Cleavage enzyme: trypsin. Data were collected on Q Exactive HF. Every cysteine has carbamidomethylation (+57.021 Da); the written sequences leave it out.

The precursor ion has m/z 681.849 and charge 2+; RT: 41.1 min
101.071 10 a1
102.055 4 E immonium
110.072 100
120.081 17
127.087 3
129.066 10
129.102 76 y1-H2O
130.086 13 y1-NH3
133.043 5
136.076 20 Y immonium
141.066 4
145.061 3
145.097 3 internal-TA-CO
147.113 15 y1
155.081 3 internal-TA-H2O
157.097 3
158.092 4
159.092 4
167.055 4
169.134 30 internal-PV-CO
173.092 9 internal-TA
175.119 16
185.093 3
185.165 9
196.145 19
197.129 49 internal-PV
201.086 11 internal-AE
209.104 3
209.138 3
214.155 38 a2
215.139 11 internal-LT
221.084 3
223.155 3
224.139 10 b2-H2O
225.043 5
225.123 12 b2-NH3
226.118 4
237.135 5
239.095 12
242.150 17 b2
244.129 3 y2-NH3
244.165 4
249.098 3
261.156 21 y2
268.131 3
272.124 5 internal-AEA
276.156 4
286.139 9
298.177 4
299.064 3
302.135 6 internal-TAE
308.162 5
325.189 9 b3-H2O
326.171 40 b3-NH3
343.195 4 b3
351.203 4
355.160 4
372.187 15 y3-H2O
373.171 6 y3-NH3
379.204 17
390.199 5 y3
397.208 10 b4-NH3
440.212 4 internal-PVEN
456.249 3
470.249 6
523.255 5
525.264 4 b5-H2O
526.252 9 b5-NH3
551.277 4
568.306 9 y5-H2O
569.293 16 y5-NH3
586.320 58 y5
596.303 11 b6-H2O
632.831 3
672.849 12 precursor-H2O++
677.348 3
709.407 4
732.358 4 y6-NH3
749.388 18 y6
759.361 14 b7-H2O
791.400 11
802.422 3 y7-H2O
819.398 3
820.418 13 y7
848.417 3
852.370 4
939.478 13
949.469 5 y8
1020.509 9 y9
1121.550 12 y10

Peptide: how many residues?
Number of residues: 12.

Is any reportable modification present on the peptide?
None to report.

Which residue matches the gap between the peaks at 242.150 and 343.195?
The spacing comes out at 101.045. That corresponds to threonine (T), residue mass 101.048.

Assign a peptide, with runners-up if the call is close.
QLTAEAYPVENK, 0.99

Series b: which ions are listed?
b2 and b3.

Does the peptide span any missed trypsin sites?
It has none.

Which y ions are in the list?
y1, y2, y3, y5, y6, y7, y8, y9 and y10.